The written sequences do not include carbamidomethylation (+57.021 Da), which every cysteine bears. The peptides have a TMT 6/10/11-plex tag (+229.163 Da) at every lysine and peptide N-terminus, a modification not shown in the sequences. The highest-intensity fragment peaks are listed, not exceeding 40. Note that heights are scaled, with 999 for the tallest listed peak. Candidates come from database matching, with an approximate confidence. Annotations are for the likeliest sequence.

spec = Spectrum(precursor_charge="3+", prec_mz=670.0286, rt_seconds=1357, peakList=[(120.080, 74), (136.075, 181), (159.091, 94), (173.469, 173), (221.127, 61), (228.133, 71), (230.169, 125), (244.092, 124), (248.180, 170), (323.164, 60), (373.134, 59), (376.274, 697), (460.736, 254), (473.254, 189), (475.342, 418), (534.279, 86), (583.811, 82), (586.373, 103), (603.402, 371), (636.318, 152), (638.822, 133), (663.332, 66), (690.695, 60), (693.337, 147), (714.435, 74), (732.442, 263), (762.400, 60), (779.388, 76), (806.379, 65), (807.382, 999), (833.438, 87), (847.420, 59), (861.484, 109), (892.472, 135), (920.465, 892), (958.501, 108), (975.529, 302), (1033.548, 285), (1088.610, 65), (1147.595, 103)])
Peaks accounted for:
mz,ion
376.274,y1
475.342,y2
603.402,y3
732.442,y4
861.484,y5
975.529,y6
1088.610,y7
473.254,b2
636.318,b3
693.337,b4
807.382,b5
920.465,b6
1033.548,b7
1147.595,b8
586.373,y3-NH3
714.435,y4-H2O
958.501,y6-NH3
779.388,a5
892.472,a6
228.133,int NL
244.092,int NE
373.134,int NEE
136.075,Y immonium
230.169,whole tag
Candidates, best first: {"DQYGNLLNEEQVK": 0.99}
Molecular formula: C82[13C]8H144N20[15N]2O29; Calculated monoisotopic mass: 2007.0679 Da; Precursor mass error: -1.9 ppm; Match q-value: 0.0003; Protein match: Dolichyl-phosphate-mannose--protein mannosyltransferase (CTHT_0011540, G0S0X1); Location: 842-854; Taxon: Chaetomium thermophilum

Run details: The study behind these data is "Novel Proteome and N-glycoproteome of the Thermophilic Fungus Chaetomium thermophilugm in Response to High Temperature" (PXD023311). Sample species: Thermochaetoides thermophila. Sample conditions: strain: CGMCC 3.17990; material: mycelium; medium: CCM medium; time: 3 days growth; temperature: 30, 50 and 55 °C mixed in one TMT set; fraction: 8. enzyme=trypsin. Acquired on Q Exactive Plus with HCD.